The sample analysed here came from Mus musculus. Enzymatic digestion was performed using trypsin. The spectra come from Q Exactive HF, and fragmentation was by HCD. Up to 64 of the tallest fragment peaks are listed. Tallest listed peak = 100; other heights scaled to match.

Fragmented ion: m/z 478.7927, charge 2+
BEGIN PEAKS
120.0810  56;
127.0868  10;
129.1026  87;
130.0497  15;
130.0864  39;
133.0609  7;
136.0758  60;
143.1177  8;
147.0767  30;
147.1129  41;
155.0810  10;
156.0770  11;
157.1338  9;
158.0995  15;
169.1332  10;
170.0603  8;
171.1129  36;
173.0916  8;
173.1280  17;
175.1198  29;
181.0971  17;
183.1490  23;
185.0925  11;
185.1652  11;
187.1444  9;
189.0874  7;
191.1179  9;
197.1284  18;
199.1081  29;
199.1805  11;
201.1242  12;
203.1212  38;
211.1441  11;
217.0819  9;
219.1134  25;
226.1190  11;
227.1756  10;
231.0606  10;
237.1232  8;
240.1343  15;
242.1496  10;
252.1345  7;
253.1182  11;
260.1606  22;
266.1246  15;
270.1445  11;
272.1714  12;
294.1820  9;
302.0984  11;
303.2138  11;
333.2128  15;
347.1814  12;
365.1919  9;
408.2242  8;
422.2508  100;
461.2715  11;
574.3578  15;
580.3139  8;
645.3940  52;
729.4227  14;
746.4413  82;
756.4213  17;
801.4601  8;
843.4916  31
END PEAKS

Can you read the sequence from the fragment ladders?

Precursor at m/z 478.7927 and 2+, hence neutral mass 955.571 Da.

y ions in order from the C-terminus, measured from water plus a proton (19.018):
y1 147.1129: +128.0951 = K
y3 333.2128: +186.0999 = possibly S + V (order not shown)
y4 461.2715: +128.0587 = Q
y5 574.3578: +113.0863 = L/I
y6 645.3940: +71.0362 = A
y7 746.4413: +101.0473 = T
y8 843.4916: +97.0503 = P
The last y ion falls 113.09 short of MH+, which corresponds to L/I

These steps get as far as LPTALQ[gap 186.0999]K, leaving the gaps open. I and L are not distinguished.

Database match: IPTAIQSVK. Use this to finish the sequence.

SV weighs 186.100, for the gap of 186.0999.
Its calculated mass is 955.570 Da, and the precursor gives 955.571.

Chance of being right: 99%
Peak assignments:
147.1129,y_1
333.2128,y_3
461.2715,y_4
574.3578,y_5
645.3940,y_6
746.4413,y_7
843.4916,y_8
422.2508,y_8^2
211.1441,b_2
129.1026,y_1-H2O
130.0864,y_1-NH3
294.1820,b_3-H2O
183.1490,a_2
252.1345,internal-PTA-H2O
270.1445,internal-PTA